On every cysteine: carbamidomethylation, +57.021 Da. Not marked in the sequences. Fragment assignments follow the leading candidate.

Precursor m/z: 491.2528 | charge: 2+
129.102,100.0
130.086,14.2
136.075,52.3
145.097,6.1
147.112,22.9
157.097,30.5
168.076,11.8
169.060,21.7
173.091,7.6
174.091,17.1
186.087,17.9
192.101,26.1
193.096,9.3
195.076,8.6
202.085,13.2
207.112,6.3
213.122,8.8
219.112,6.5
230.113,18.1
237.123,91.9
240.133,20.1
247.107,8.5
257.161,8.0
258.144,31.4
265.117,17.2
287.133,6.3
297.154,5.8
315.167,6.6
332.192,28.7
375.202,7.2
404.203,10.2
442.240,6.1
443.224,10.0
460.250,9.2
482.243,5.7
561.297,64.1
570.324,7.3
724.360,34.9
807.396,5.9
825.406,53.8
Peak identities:
* 129.10 = a2
* 237.12 = internal TY-28
* 561.30 = y5
* 825.41 = y7
* 136.08 = immonium Y
* 724.36 = y6
* 258.14 = b3
* 157.10 = b2
* 332.19 = y3
* 147.11 = y1
* 240.13 = b3-18
* 230.11 = internal TQ
* 186.09 = internal QG
* 265.12 = internal TY
* 130.09 = y1-17
* 404.20 = y7-18^2
* 443.22 = y4-17
* 460.25 = y4
* 247.11 = internal TY-18
* 257.16 = y2-18
* 315.17 = y3-17
* 287.13 = internal TQG
* 442.24 = y4-18
* 807.40 = y7-18
* 482.24 = p-18^2
First choice: GVTYTQGQK, probability 0.99
Calculated monoisotopic mass: 980.4927 Da; Precursor error: -1.7 ppm; Explained intensity: 80%; Bonds covered: 6 of 8; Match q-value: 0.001; Protein's organism: Mytilus galloprovincialis; Neutral mass: 980.491 Da; Residues whose order the peaks leave open: G1-V2, G7-Q8

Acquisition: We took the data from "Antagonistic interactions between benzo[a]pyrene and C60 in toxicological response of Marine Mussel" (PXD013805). This one is from Mytilus galloprovincialis. Sample details: material: digestive gland. Protease used: trypsin. Source instrument: LTQ Orbitrap Velos.